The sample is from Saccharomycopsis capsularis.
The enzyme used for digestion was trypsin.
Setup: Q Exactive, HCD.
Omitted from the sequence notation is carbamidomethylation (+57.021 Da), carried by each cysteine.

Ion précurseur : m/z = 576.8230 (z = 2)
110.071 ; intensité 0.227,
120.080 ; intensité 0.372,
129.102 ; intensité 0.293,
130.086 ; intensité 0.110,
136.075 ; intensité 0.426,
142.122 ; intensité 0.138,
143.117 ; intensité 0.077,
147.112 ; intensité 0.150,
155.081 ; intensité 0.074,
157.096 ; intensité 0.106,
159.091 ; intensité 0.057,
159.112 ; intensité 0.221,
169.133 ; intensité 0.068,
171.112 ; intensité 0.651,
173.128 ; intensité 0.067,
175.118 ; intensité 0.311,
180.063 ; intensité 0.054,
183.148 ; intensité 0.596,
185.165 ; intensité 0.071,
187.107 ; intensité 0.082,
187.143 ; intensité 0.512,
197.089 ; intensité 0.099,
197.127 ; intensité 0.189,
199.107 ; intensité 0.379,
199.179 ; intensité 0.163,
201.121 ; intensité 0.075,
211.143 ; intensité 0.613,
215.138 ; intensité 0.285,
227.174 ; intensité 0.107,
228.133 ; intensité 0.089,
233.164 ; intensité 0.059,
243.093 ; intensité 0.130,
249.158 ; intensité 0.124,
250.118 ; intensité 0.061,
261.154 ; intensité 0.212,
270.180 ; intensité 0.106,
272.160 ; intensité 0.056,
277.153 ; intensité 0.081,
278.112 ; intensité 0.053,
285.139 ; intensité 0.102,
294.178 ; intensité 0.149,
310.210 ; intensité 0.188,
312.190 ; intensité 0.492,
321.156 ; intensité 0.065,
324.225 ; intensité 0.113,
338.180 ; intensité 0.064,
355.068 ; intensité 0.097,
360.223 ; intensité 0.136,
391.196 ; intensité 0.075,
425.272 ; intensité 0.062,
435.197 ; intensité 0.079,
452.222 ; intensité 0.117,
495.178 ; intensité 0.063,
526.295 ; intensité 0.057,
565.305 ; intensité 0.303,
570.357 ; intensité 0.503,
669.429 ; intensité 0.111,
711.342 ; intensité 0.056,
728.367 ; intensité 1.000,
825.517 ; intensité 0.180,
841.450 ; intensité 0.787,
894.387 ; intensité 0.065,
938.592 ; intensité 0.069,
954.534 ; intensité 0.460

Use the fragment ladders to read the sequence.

Since the precursor at m/z 576.8230 has charge 2+, its neutral mass is 1151.631 Da.

y ladder, read from the C-terminal end, beginning with water plus a proton (19.018):
y1 175.118: +156.100 = R
y2 338.180: +163.062 = Y
y3 452.222: +114.042 = N
y4 565.305: +113.083 = L/I
y5 728.367: +163.062 = Y
y6 841.450: +113.083 = L/I
y7 954.534: +113.084 = L/I
From the last y ion to the whole peptide (MH+): 198.10 = a mass that would fit P + T

b series, N-terminal end first, starting from the mass of a proton (1.007):
b2 199.107: +198.100 = a mass that would fit P + T
b3 312.190: +113.083 = L/I
b4 425.272: +113.082 = L/I

Sequence with mass gaps: [198.100]LLYLNYR. L stands for leucine or isoleucine, which have the same mass.

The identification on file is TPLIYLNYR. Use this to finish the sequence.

- TP: calculated 198.100, observed 198.100
Its calculated mass is 1151.634 Da, and the precursor gives 1151.631.

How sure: confident
What each peak is: 728.367 y5 | 841.450 y6 | 171.112 a2 | 211.143 PL internal | 183.148 PL-28 internal | 312.190 b3 | 954.534 y7 | 136.075 imm. Y | 199.107 b2 | 175.118 y1 | 565.305 y4 | 199.179 LI-28 internal | 294.178 b3-18 | 249.158 IY-28 internal | 452.222 y3 | 324.225 PLI internal | 227.174 LI internal | 228.133 LN internal | 277.153 IY internal | 435.197 y3-17 | 391.196 YLN internal | 321.156 y2-17 | 338.180 y2 | 425.272 b4 | 250.118 NY-28 internal | 526.295 y8^2+ | 711.342 y5-17 | 278.112 NY internal